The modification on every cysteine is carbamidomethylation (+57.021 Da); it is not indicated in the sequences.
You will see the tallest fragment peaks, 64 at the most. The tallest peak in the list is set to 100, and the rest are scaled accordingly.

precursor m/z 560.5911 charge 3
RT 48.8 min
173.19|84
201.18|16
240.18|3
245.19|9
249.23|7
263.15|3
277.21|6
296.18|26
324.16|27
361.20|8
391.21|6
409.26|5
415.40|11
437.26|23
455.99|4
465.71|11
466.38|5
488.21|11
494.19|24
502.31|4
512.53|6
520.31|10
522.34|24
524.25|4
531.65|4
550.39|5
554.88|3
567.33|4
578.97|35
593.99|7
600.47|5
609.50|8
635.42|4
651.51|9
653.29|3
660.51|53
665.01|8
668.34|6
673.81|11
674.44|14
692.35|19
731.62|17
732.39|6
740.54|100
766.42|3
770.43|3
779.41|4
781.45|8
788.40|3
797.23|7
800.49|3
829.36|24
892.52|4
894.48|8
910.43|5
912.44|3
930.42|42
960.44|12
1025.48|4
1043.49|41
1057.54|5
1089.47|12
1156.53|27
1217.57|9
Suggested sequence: SLCYIITHGDEKED
P(correct): 0.99
Lower-ranked matches: n/a
Modifications: only the fixed ones
Monoisotopic mass: 1678.7509 Da
Intensity explained: 65%
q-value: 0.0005
From protein: Myosin regulatory light chain 2, atrial isoform (MYL7, A0A6J0UJ33)
Observed mass: 1678.751 Da
Stretches of unproven order: S1-L2, E13-D14
Annotation: 173.19 -> a2 | 201.18 -> b2 | 245.19 -> y2-H2O | 263.15 -> y2 | 361.20 -> b3 | 391.21 -> y3 | 415.40 -> y7(2+) | 465.71 -> y8(2+) | 494.19 -> y12(3+) | 502.31 -> y4-H2O | 520.31 -> y4 | 522.34 -> y9(2+) | 524.25 -> b4 | 578.97 -> y10(2+) | 635.42 -> y5 | 651.51 -> y11-H2O(2+) | 660.51 -> y11(2+) | 692.35 -> y6 | 740.54 -> y12(2+) | 829.36 -> y7 | 912.44 -> y8-H2O | 930.42 -> y8 | 1025.48 -> y9-H2O | 1043.49 -> y9 | 1156.53 -> y10

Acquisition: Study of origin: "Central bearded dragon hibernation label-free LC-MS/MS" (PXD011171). The biological material was derived from Pogona vitticeps. The digestion used trypsin. Spectra were acquired on Orbitrap Fusion Lumos. Low-resolution MS/MS; allow 0.5 m/z on fragment masses.